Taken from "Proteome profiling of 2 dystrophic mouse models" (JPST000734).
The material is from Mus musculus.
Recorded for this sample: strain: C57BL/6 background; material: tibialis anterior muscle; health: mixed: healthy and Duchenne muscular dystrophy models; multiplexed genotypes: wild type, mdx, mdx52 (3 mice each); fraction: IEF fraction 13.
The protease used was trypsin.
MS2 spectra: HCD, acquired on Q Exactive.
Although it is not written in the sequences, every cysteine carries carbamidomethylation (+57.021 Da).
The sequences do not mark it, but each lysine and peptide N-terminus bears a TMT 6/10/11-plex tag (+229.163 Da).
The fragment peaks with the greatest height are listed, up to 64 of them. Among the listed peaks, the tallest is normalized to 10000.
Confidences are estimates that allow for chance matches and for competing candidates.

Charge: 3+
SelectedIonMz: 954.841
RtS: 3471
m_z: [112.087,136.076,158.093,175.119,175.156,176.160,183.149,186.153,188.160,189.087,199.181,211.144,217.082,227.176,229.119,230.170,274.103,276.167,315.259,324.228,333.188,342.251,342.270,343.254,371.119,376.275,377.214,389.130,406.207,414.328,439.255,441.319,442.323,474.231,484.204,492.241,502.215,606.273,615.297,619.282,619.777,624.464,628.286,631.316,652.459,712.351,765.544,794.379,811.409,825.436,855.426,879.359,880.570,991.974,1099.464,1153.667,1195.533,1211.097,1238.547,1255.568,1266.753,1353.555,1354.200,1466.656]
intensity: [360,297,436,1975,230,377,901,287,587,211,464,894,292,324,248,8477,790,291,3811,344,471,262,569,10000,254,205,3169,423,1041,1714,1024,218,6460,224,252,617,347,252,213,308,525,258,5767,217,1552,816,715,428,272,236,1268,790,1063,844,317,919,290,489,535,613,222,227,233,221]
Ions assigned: imm R-NH3 = 112.087, imm Y = 136.076, y1-NH3 = 158.093, y1 = 175.119, int. PL-CO = 183.149, int. DT-CO = 189.087, int. LL-CO = 199.181, int. PL = 211.144, int. DT = 217.082, int. LL = 227.176, int. LD = 229.119, intact tag = 230.170, int. DTG = 274.103, y2 = 276.167, a1 = 315.259, int. PLL = 324.228, b1 = 343.254, y3 = 377.214, int. DTGD = 389.130, y6(2+) = 406.207, a2 = 414.328, int. PLLD = 439.255, b2 = 442.323, y4-H2O = 474.231, y4 = 492.241, y11-H2O(2+) = 619.282, y11-NH3(2+) = 619.777, a4 = 624.464, y11(2+) = 628.286, y5-NH3 = 631.316, b4 = 652.459, b5 = 765.544, y6-NH3 = 794.379, y6 = 811.409, y15(2+) = 855.426, b6 = 880.570, y18(2+) = 991.974, b9 = 1153.667, y22(2+) = 1211.097, y11-NH3 = 1238.547, y11 = 1255.568, b10 = 1266.753, y12-NH3 = 1353.555, y13-NH3 = 1466.656
Putative peptide: LVPLLDTGDIIIDGGNSEYRDTTR
How sure: very high
Competing matches: nothing close
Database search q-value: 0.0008; Protein: 6-phosphogluconate dehydrogenase, decarboxylating (Pgd, Q9DCD0); Location: 88-111; Protein's organism: Mus musculus; Neutral mass: 2861.501 Da; Order taken from the database: P3-L4, T7-D9, I11-D13, G14-E18, Y19-R20